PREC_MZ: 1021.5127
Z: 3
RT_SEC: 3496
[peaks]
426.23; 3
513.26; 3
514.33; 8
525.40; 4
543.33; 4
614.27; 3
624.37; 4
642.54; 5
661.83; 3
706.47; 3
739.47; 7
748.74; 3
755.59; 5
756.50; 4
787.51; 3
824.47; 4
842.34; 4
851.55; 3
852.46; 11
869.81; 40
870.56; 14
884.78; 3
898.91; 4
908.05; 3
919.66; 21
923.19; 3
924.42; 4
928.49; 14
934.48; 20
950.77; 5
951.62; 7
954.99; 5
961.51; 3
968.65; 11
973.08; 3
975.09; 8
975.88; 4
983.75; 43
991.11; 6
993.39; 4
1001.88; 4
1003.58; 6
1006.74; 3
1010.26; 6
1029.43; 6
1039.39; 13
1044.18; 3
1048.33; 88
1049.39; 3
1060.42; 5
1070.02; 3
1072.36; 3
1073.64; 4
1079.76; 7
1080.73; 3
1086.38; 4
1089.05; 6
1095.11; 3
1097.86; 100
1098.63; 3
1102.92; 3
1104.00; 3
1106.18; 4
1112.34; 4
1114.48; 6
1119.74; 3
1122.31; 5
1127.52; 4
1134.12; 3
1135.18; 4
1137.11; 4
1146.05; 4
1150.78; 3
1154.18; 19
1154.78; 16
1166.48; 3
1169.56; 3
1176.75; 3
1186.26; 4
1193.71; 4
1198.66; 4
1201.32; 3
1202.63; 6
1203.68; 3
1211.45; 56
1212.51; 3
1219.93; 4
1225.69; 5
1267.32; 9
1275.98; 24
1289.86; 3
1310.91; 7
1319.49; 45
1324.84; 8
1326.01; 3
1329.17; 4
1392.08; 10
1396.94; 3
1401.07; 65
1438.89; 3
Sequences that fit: {"VYYSENLVEQVNEFETSFEIKPLER": "confident"}
Mods: none | Calculated mass: 3061.4920 Da | Error: +7.9 ppm | Bond coverage: 13 of 24 | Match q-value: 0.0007 | From protein: DNA-directed RNA polymerase subunit alpha (rpoA, Q4AAG6) | Organism: Mesomycoplasma hyopneumoniae | Residues the ladder does not order: V1-Y2, E5-N6, E13-E15, T16-F18, I20-R25
Peaks accounted for: 755.59: y6, 884.78: y7, 1219.93: y10, 919.66: y15^2, 983.75: y16^2, 1048.33: y17^2, 1097.86: y18^2, 1154.18: y19^2, 1275.98: y21^2, 1319.49: y22^2, 1401.07: y23^2, 934.48: y23^3, 513.26: b4, 968.65: b8, 1225.69: b10, 1324.84: b11, 1438.89: b12, 1039.39: y17-H2O^2, 1392.08: y23-H2O^2, 928.49: y23-H2O^3, 852.46: b7-NH3, 869.81: b7 or y14^2, 1211.45: y20^2 or b20^2, 1326.01: b11 M+1

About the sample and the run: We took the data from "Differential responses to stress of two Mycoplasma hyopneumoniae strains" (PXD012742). The study's record names Mesomycoplasma hyopneumoniae J and Mesomycoplasma hyopneumoniae 7448. Recorded for this sample: strain: 7448; treatment: control (no stress). Proteins were subjected to digestion with trypsin. MS2 spectra: CID, acquired on LTQ Orbitrap Elite. Fragments were measured at unit resolution, so match them within 0.5 m/z.